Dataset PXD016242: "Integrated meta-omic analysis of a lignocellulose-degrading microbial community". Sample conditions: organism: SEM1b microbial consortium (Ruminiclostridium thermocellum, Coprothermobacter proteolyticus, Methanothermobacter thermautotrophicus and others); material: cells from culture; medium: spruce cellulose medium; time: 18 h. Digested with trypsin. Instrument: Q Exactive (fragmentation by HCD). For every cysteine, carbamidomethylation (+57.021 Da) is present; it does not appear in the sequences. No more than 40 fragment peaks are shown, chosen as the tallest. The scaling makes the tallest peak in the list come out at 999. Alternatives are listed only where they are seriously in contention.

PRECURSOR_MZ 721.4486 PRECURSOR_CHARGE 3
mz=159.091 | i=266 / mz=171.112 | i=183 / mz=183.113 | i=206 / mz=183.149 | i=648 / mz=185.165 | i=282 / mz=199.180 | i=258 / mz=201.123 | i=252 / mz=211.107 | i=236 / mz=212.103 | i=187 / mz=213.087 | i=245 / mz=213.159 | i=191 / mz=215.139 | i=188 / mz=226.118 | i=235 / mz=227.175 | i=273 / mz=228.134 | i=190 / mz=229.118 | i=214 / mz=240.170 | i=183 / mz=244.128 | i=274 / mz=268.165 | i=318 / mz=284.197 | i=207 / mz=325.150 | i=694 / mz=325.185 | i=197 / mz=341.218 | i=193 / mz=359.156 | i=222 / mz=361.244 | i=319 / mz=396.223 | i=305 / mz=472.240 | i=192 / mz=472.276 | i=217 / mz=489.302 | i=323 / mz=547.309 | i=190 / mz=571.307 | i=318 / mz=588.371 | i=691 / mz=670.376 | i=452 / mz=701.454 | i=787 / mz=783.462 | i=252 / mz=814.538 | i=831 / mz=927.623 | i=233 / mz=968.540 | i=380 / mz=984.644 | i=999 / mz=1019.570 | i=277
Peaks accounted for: 361.244 -> y3 +TLK, 489.302 -> y4 +Q, 588.371 -> y5 +V, 701.454 -> y6 +L, 814.538 -> y7 +L, 927.623 -> y8 +I, 984.644 -> y9 +G, 244.128 -> b2 +DK, 359.156 -> b3 +D, 472.240 -> b4 +I, 571.307 -> b5 +V, 670.376 -> b6 +V, 783.462 -> b7 +I, 968.540 -> b10 +GAG, 472.276 -> y4-NH3, 226.118 -> b2-H2O, 171.112 -> internal-IG, 185.165 -> internal-IV-CO, 199.180 -> internal-IL-CO, 201.123 -> internal-DI-CO, 213.159 -> internal-IV, 215.139 -> internal-TL, 227.175 -> internal-IL, 228.134 -> internal-VQ, 229.118 -> internal-DI, 268.165 -> internal-GPI, 284.197 -> internal-IGI, 325.185 -> internal-GPIG, 341.218 -> internal-LVQ
Shortlist: {"DKDIVVIGAGPIGILLVQTLK": 0.90}
Mods: none
Elemental formula: C100H176N24O28
Precursor error: +7.1 ppm
Share of listed intensity explained: 74%
From protein: Alcohol dehydrogenase GroES domain protein (Cthe_0388, A3DCE7)
Location: 161-181
Taxon: Acetivibrio thermocellus